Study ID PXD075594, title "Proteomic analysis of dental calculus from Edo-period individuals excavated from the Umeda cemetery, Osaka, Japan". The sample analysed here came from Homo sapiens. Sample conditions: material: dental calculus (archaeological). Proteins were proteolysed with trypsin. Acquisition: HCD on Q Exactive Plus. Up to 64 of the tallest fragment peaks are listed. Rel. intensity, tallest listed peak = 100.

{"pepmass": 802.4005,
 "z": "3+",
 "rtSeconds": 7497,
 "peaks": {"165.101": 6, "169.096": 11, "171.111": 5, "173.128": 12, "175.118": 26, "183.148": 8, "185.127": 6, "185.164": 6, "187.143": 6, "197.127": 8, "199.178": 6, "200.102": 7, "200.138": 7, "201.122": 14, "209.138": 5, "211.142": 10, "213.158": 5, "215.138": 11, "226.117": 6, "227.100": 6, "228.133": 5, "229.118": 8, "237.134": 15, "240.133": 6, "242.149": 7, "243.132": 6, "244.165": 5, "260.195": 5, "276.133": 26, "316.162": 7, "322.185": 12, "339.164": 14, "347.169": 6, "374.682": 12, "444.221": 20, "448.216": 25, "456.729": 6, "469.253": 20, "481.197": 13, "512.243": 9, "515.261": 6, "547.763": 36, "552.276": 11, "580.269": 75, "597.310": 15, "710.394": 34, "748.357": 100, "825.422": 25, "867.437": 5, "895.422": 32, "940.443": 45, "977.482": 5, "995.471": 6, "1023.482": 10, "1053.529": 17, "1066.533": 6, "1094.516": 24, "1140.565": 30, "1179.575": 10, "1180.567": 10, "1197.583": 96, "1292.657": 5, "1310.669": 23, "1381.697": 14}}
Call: HVEDVPAFQALGSLN(deam)DLQFFR via the M+1 peak
Confidence: very likely
Formula: C110H162N28O33; Theoretical neutral mass: 2403.1859 Da; Intensity explained: 86%; Bonds covered: 18 of 20; Source protein: Zinc-alpha-2-glycoprotein (AZGP1, P25311); Protein positions: 40-60; Species: Homo sapiens; Observed mass: 2404.180 Da (M+1 peak); Residues the ladder does not order: H1-V2, E3-D4
Ions assigned: 169.096 int PA; 171.111 int LG; 173.128 int SL-28; 175.118 y(1); 185.127 int AL; 197.127 int VP; 200.102 int QA; 201.122 int SL; 209.138 a(2); 229.118 int VE; 237.134 b(2); 242.149 int LQ; 276.133 int FQ; 316.162 int PAF; 322.185 y(2); 339.164 b(6)(2+); 347.169 int AFQ; 374.682 b(7)(2+); 444.221 int PAFQ; 448.216 b(8)(2+); 469.253 y(3); 481.197 b(4); 512.243 b(9)(2+); 515.261 int PAFQA; 547.763 b(10)(2+); 552.276 a(5); 580.269 b(5); 597.310 y(4); 710.394 y(5); 748.357 b(7); 825.422 y(6); 895.422 b(8); 940.443 y(7); 1023.482 b(9); 1053.529 y(8); 1094.516 b(10); 1140.565 y(9); 1179.575 y(10)-18; 1197.583 y(10); 1292.657 y(11)-18; 1310.669 y(11); 1381.697 y(12)